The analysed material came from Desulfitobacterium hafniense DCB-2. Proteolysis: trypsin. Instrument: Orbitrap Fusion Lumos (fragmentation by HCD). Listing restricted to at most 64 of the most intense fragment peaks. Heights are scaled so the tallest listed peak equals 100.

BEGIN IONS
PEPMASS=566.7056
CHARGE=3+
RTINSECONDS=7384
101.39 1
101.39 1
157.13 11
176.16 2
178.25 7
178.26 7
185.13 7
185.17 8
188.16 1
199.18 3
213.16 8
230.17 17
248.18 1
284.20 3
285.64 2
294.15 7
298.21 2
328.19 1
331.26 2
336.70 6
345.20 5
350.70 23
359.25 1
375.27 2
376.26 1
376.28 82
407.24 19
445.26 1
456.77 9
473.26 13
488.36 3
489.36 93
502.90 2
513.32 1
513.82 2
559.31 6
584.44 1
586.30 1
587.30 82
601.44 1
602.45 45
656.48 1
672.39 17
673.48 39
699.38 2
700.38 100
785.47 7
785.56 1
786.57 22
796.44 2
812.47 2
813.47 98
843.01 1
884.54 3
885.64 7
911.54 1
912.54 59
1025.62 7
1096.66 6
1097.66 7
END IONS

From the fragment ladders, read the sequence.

The precursor ion at m/z 566.7056 carries charge 3+, so its neutral mass is 1697.095 Da.

y ions: C-terminus first, starting mass water plus a proton (19.018):
y1 376.28: +357.26 = K(+229.16)
y2 489.36: +113.08 = L/I
y3 602.45: +113.09 = L/I
y4 673.48: +71.03 = A
y5 786.57: +113.09 = L/I
y6 885.64: +99.07 = V
Interval from the last y ion to the full peptide (MH+): 812.46 = an unread stretch

Reading the b ions from the N-terminus, with a proton (1.007) as the start:
b1 345.20: +344.19 = D with the terminal +229.16
b2 473.26: +128.06 = Q
b3 587.30: +114.04 = N
b4 700.38: +113.08 = L/I
b5 813.47: +113.09 = L/I
b6 912.54: +99.07 = V
b7 1025.62: +113.08 = L/I
b8 1096.66: +71.04 = A
Whole peptide (MH+, less water) minus the last b ion: 583.43 = an unread stretch

(tmt)-DQNLLVLAILK(tmt) matches; calculated mass 1697.086 Da. The masses do not tell L from I, so that choice is not read from the ladders.

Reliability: high
Interpreted peaks:
376.28  y1
489.36  y2
602.45  y3
673.48  y4
786.57  y5
885.64  y6
345.20  b1
473.26  b2
587.30  b3
700.38  b4
813.47  b5
912.54  b6
1025.62  b7
1096.66  b8
359.25  y1-NH3
584.44  y3-H2O
796.44  b5-NH3
445.26  a2
559.31  a3
672.39  a4
785.47  a5
884.54  a6
157.13  LA-CO internal
185.13  LA internal
185.17  LV-CO internal
213.16  LV internal
284.20  VLA internal
298.21  LAI internal
230.17  intact tag
1097.66  b8 isotope